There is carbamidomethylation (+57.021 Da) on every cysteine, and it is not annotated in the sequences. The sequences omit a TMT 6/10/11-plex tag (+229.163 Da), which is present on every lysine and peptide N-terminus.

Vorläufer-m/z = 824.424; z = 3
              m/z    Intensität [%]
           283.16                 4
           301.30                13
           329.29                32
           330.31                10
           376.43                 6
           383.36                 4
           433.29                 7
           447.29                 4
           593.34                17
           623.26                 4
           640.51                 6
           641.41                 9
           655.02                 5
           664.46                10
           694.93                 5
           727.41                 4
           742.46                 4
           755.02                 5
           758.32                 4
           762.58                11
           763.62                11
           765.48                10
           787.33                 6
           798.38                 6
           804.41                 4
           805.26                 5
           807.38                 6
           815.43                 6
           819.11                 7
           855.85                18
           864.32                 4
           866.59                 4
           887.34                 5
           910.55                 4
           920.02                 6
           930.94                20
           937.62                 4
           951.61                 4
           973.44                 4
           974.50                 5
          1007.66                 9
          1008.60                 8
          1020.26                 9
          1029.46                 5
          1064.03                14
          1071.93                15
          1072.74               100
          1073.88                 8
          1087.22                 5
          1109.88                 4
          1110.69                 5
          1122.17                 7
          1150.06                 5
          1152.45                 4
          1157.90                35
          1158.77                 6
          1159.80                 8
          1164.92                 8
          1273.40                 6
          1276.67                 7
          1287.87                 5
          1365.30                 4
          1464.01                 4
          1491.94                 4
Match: VPNAMSVNDEVLSVTACGK with a sodium ion in place of a proton (+21.982 Da) (unlocalised) 0.90
From protein: Murinoglobulin-1 (Mug1, P28665)
Taxon: Mus musculus
Precursor neutral mass: 2470.250 Da
Interpreted peaks: b1 = 329.29, y15²⁺ or b16-H2O²⁺ = 930.94, y3 = 593.34, y18²⁺ = 1071.93, a1 = 301.30, y4 = 664.46, y5 = 765.48, b17²⁺ = 1020.26, y2 = 433.29, y1 = 376.43, b10²⁺ = 655.02, b5 = 742.46, y7 = 951.61, b7-H2O = 910.55, b13²⁺ = 804.41, y5²⁺ = 383.36

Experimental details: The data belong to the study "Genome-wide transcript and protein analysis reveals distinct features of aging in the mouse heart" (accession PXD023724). This sample is of Mus musculus origin. Sample details: strain: Diversity Outbred; material: heart; mixed in run: 10 mice of ages 6, 12 and 18 months, both sexes. Enzymatic digestion was performed using trypsin. Which instrument and fragmentation? Orbitrap Fusion and CID. Fragment m/z values are accurate only to about 0.5.